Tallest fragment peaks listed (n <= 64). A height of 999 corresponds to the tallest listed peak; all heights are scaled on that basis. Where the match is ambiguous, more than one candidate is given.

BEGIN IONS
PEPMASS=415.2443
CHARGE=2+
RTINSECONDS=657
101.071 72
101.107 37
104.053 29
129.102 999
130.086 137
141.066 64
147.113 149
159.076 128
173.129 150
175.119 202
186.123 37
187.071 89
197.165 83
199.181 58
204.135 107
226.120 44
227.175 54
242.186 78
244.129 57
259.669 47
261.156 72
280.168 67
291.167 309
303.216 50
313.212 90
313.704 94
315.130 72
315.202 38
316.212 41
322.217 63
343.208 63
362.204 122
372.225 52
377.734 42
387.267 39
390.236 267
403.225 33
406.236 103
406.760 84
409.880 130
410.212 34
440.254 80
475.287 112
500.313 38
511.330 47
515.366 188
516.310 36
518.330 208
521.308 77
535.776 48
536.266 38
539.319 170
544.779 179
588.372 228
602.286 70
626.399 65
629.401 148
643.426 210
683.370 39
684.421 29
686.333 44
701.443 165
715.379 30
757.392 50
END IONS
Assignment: [-17.0265]-QSIKVSGK
Probability: 99%
Mods: cyclisation to pyroglutamate on the N-terminus
Calculated mass: 828.4705 Da
Explained intensity: 46%
Bonds covered: 6 of 7
Protein match: beta-galactosidase (Amuc_0824, B2UQC2)
Protein positions: 882-889
Protein's organism: Akkermansia muciniphila
Ion assignments:
mz,ion
129.10,y1-H2O
291.17,y3
390.24,y4
518.33,y5
539.32,b5
147.11,y1
130.09,y1-NH3
204.14,y2
406.24,prec-H2O 2+
440.25,b4
521.31,b5-H2O
101.07,imm(Q)
261.16,b5-H2O 2+
244.13,VSG internal
372.23,y4-H2O
259.67,y5 2+
226.12,VSG-H2O internal
316.21,y6 2+
683.37,b7
315.20,KVS internal
101.11,imm(K)
186.12,y2-H2O

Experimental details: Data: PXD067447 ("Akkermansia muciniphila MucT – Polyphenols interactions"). Sample source (organism): Akkermansia muciniphila ATCC BAA-835. Experimental condition: strain: MucT (ATCC BAA-835); material: cells; medium: basal medium; treatment: vehicle control; time: 12 h. Proteolytic enzyme: trypsin. Measured on Orbitrap Exploris 480 (HCD).